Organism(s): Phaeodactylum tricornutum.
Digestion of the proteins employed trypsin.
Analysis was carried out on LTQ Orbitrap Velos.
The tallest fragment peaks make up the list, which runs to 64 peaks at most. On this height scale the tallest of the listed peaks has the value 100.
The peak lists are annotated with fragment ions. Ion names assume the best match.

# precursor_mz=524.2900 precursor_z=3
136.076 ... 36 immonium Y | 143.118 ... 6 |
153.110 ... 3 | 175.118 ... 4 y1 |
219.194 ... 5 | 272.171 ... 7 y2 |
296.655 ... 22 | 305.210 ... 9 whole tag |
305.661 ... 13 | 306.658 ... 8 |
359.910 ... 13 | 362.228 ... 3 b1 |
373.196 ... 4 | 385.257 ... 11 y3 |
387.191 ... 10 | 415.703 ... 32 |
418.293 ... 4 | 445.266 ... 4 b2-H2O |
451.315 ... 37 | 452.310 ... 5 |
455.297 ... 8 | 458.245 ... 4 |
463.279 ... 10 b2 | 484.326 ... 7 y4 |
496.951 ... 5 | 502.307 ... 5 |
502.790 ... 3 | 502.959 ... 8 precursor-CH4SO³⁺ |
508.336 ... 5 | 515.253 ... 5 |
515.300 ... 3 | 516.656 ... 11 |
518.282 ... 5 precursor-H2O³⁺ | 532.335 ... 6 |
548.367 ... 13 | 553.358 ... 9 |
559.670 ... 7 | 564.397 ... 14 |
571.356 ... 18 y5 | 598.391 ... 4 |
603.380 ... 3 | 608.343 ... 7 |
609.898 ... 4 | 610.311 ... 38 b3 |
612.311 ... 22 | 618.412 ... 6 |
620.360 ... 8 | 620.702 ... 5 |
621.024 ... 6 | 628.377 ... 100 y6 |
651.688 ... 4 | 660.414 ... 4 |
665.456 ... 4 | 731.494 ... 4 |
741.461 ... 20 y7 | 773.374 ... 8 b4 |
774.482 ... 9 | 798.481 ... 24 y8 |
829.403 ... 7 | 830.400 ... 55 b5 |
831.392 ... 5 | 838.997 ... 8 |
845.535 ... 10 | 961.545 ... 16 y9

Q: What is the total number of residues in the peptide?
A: 12 amino acid residues.

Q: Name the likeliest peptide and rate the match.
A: [iTRAQ8plex]-GTM[Oxidation]YGIGSVLPR
Estimated confidence: 99%